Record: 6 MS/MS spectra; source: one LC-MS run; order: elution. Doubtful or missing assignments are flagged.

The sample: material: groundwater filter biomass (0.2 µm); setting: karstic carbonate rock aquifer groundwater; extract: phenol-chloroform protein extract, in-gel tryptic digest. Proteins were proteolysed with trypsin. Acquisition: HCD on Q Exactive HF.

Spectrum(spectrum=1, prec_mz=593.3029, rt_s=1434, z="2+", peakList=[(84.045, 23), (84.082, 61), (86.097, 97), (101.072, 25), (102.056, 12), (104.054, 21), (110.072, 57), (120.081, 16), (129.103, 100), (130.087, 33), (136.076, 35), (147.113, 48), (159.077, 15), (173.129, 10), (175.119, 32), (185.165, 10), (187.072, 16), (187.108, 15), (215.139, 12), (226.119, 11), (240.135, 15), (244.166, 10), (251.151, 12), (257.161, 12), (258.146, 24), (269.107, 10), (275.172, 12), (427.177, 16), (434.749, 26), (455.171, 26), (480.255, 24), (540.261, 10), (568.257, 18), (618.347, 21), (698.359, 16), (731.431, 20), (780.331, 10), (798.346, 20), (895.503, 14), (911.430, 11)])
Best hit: GEMHITELQK 99%
Fragment matches: 84.045 [imm(E-H2O)] | 84.082 [imm(K-NH3)] | 86.097 [imm(L/I)] | 101.072 [imm(Q)] | 102.056 [imm(E)] | 104.054 [imm(M)] | 110.072 [imm(H)] | 129.103 [y_1-H2O] | 130.087 [y_1-NH3] | 147.113 [y_1] | 159.077 [a_2] | 187.072 [b_2] | 215.139 [internal IT] | 251.151 [internal HI] | 257.161 [y_2-H2O] | 258.146 [y_2-NH3] | 269.107 [internal MH] | 275.172 [y_2] | 427.177 [a_4] | 434.749 [y_7++] | 455.171 [b_4] | 540.261 [a_5] | 568.257 [b_5] | 618.347 [y_5] | 731.431 [y_6] | 780.331 [b_7-H2O] | 798.346 [b_7] | 911.430 [b_8]

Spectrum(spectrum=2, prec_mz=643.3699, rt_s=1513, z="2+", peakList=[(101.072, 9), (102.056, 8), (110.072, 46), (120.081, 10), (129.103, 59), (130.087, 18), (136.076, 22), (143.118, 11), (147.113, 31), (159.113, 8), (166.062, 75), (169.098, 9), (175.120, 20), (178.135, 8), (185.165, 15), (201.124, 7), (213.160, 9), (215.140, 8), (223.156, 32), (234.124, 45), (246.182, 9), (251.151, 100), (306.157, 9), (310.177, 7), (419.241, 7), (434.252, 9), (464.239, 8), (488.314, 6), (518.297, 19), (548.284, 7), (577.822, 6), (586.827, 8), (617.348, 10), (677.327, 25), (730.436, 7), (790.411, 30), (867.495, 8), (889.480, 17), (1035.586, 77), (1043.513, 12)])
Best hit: IHPAHIEEIVK 99%
Fragment matches: 102.056 [imm(E)] | 110.072 [imm(H)] | 129.103 [y_1-H2O] | 130.087 [y_1-NH3] | 147.113 [y_1] | 169.098 [internal PA] | 185.165 [internal IV-CO] | 213.160 [internal IV] | 223.156 [a_2] | 246.182 [y_2] | 251.151 [b_2] | 306.157 [internal HPA] | 419.241 [b_4] | 434.252 [y_7++] | 464.239 [b_8++] | 488.314 [y_4] | 518.297 [y_9++] | 548.284 [internal PAHIE] | 577.822 [y_10-H2O++] | 586.827 [y_10++] | 617.348 [y_5] | 677.327 [internal PAHIEE] | 730.436 [y_6] | 867.495 [y_7] | 1035.586 [y_9]

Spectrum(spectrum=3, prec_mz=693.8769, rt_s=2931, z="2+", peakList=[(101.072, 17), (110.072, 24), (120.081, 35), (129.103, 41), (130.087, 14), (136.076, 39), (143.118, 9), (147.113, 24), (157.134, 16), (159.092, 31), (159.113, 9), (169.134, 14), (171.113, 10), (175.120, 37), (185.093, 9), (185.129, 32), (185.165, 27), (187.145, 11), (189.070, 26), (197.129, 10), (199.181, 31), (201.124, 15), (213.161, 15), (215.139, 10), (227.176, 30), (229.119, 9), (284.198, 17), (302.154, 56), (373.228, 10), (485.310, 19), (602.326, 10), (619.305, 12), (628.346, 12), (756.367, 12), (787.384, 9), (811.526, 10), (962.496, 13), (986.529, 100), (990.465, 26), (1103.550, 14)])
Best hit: LAVISFHSLEDR 90%
Fragment matches: 110.072 [imm(H)] | 120.081 [imm(F)] | 157.134 [a_2] | 175.120 [y_1] | 185.129 [b_2] | 284.198 [b_3] | 619.305 [y_5] | 756.367 [y_6] | 990.465 [y_8] | 1103.550 [y_9]

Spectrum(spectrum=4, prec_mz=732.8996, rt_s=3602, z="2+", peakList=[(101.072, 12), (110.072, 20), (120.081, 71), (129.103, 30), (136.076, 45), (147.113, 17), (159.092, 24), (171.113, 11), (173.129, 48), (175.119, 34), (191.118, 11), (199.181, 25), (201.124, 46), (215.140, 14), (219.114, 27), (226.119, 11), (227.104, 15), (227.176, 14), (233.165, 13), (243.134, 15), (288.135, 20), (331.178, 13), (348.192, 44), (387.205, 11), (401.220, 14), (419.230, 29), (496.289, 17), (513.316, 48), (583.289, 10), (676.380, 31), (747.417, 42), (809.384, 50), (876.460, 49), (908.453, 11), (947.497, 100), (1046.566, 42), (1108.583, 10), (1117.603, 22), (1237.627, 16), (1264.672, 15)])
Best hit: SIFAVAEAYPQLR 99%
Fragment matches: 101.072 [imm(Q)] | 120.081 [imm(F)] | 136.076 [imm(Y)] | 171.113 [internal AV] | 173.129 [a_2] | 175.119 [y_1] | 191.118 [internal FA-CO] | 201.124 [b_2] | 219.114 [internal FA] | 226.119 [internal PQ] | 348.192 [b_3] | 401.220 [b_4-H2O] | 419.230 [b_4] | 496.289 [y_4-NH3] | 513.316 [y_4] | 676.380 [y_5] | 747.417 [y_6] | 876.460 [y_7] | 947.497 [y_8] | 1046.566 [y_9] | 1117.603 [y_10] | 1264.672 [y_11]

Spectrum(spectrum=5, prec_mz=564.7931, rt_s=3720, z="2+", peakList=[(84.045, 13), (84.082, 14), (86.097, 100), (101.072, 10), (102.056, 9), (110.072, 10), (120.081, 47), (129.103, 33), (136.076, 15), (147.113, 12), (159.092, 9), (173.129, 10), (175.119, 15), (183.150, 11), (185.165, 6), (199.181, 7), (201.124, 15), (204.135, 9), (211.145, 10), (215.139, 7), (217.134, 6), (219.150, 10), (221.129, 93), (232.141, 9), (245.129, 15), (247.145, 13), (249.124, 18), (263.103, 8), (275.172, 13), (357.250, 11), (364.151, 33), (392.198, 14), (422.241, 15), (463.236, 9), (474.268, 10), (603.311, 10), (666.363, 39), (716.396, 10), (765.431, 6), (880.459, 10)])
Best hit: TFDVPFFAGK 98%
Fragment matches: 84.082 [imm(K-NH3)] | 120.081 [imm(F)] | 129.103 [y_1-H2O] | 147.113 [y_1] | 204.135 [y_2] | 217.134 [internal PF-CO] | 221.129 [a_2] | 245.129 [internal PF] | 249.124 [b_2] | 263.103 [internal FD] | 275.172 [y_3] | 364.151 [b_3] | 392.198 [internal PFF] | 422.241 [y_4] | 463.236 [internal PFFA] | 666.363 [y_6] | 765.431 [y_7] | 880.459 [y_8]

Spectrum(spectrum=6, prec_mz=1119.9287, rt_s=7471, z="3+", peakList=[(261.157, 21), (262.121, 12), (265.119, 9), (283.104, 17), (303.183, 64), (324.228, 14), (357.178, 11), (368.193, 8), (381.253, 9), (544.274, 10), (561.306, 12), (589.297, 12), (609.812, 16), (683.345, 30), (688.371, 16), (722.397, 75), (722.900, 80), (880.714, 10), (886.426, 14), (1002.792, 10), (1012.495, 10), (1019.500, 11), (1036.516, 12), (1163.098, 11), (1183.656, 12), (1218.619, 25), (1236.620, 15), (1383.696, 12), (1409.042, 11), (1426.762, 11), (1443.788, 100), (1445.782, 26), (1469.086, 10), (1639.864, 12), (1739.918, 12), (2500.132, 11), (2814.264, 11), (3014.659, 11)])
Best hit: unidentified